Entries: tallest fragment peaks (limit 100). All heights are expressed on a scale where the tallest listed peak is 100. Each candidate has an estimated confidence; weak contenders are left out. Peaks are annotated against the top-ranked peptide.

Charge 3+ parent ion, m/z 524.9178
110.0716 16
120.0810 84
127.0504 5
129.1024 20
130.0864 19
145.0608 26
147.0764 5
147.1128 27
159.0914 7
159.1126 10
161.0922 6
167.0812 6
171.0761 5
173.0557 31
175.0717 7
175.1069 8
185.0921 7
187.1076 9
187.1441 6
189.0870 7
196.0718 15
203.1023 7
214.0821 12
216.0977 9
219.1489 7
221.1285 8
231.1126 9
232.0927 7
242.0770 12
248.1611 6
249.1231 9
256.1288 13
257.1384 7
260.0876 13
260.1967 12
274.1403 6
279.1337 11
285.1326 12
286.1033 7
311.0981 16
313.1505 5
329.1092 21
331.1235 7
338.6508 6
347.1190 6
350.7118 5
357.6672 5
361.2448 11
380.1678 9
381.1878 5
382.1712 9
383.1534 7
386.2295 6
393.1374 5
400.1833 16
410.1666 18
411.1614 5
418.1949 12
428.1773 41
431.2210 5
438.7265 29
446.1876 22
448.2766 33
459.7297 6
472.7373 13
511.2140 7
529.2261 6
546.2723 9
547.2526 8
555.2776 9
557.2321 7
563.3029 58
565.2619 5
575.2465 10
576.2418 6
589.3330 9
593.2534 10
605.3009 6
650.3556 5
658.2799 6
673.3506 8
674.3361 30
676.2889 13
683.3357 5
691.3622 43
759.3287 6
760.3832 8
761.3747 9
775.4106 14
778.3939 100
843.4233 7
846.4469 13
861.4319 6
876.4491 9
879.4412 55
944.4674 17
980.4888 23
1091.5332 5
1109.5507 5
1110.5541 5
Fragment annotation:
  147.1128 y1
  260.1967 y2
  361.2448 y3
  448.2766 y4
  563.3029 y5
  691.3622 y6
  778.3939 y7
  879.4412 y8
  980.4888 y9
  173.0557 b2
  260.0876 b3
  347.1190 b4
  446.1876 b5
  593.2534 b6
  129.1024 y1-H2O
  130.0864 y1-NH3
  546.2723 y5-NH3
  673.3506 y6-H2O
  674.3361 y6-NH3
  760.3832 y7-H2O
  761.3747 y7-NH3
  381.1878 y7-NH3²⁺
  861.4319 y8-H2O
  431.2210 y8-H2O²⁺
  1109.5507 y10-H2O
  555.2776 y10-H2O²⁺
  605.3009 y11-NH3²⁺
  242.0770 b3-H2O
  329.1092 b4-H2O
  428.1773 b5-H2O
  575.2465 b6-H2O
  676.2889 b7-H2O
  145.0608 a2
  232.0927 a3
  418.1949 a5
  565.2619 a6
  147.0764 internal SS-CO
  159.1126 internal SV-CO
  161.0922 internal TS-CO
  171.0761 internal TS-H2O
  175.0717 internal SS
  175.1069 internal TT-CO
  185.0921 internal TT-H2O
  187.1076 internal SV
  189.0870 internal TS
  203.1023 internal TT
  216.0977 internal SQ
  221.1285 internal FT-CO
  231.1126 internal FT-H2O
  249.1231 internal FT
  256.1288 internal SSV-H2O
  274.1403 internal SSV
  331.1235 internal SQD
  120.0810 imm F
  1110.5541 y10-H2O iso1
Leading candidate: N[Deamidated]GSSVFTTSQDSTLK [99%]
Mods: deamidation on N1 | Formula: C65H105N17O28 | Calculated mass: 1571.7315 Da | Intensity explained: 70% | Source protein: Protein FAN (NSMAF, Q92636) | Protein positions: 641-655 | Organism: Homo sapiens

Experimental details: In terms of species, the sample is from Homo sapiens. The protease here was trypsin. Fragmentation by HCD.